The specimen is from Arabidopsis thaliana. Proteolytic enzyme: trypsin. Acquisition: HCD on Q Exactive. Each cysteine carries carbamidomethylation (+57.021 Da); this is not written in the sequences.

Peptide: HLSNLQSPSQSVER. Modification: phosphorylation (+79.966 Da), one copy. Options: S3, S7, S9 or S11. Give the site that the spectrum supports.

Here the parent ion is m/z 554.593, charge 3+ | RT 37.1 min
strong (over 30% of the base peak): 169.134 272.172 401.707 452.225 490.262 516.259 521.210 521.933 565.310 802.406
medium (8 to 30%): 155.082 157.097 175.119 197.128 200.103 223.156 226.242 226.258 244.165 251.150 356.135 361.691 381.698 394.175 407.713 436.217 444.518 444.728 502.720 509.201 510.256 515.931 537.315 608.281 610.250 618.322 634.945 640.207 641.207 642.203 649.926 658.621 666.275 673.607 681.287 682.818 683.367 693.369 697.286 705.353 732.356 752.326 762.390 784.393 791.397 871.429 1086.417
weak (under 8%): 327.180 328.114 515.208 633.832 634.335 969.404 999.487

On the basis of y7²⁺ at 401.707, y6 at 705.353 and y7 at 802.406, the site that fits is S7, not S9. A fit to b4 at 452.225, b5 at 565.310 and b6 at 693.369 is obtained with S7 and not with S3. S7 accounts for y7²⁺ at 401.707, y4 at 490.262 and y7 at 802.406, which S11 cannot do. S7 carries the modification: HLSNLQS[Phospho]PSQSVER.

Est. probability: 0.99
Peak assignments:
- y1, 175.119
- a2, 223.156
- b2, 251.150
- b7-H3PO4²⁺, 381.698
- y7²⁺, 401.707
- y8-H3PO4²⁺, 436.217
- b4, 452.225
- y4, 490.262
- prec-H3PO4³⁺, 521.933
- a5, 537.315
- b5, 565.310
- y5, 618.322
- b6, 693.369
- y6, 705.353
- b7-H3PO4, 762.390
- y7-H2O, 784.393
- y7, 802.406
- y8-H3PO4, 871.429
- y8, 969.404
- y9-H3PO4, 999.487